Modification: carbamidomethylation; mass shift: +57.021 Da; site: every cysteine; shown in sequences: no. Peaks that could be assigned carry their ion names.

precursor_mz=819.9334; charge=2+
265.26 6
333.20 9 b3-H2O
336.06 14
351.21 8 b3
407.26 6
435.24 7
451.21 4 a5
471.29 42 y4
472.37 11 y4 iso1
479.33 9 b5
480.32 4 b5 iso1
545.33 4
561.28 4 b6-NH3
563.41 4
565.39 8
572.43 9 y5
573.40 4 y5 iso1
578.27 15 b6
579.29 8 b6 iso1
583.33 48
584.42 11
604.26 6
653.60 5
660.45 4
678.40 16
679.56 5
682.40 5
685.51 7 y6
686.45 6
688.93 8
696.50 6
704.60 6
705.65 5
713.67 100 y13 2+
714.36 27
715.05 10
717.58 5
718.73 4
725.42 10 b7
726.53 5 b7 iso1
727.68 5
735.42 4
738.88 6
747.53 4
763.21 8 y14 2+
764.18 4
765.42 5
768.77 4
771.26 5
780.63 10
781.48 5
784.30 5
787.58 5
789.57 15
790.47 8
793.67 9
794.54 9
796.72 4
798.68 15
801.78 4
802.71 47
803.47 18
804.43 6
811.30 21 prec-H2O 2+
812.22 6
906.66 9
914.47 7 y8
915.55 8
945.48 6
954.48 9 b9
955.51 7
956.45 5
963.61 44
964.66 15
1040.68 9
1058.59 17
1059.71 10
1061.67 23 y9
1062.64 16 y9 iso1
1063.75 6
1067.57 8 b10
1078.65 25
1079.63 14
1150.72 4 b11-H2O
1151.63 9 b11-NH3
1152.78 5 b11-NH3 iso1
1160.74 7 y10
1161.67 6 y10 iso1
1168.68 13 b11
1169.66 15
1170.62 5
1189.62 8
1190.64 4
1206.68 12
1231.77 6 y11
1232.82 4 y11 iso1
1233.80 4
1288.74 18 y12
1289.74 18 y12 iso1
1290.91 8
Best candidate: NVHGAVFNDLTPVQK (0.99)
Modified residues: none
Chemical formula: C73H115N21O22
Intensity explained: 40%
Source protein: Uncharacterized protein (TB927.1.1200, Q4GZ99)
Residues: 98-112
Protein's organism: Trypanosoma brucei
Measured neutral mass: 1637.852 Da

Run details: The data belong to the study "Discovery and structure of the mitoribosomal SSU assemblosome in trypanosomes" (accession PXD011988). Sample: Trypanosoma brucei brucei TREU927. Sample details: strain: TREU927; material: affinity-purified mitoribosomal small subunit assembly intermediate. Cleaved with trypsin. For these measurements the instrument was LTQ Orbitrap Elite. The fragment scans are low resolution (about ±0.5 m/z).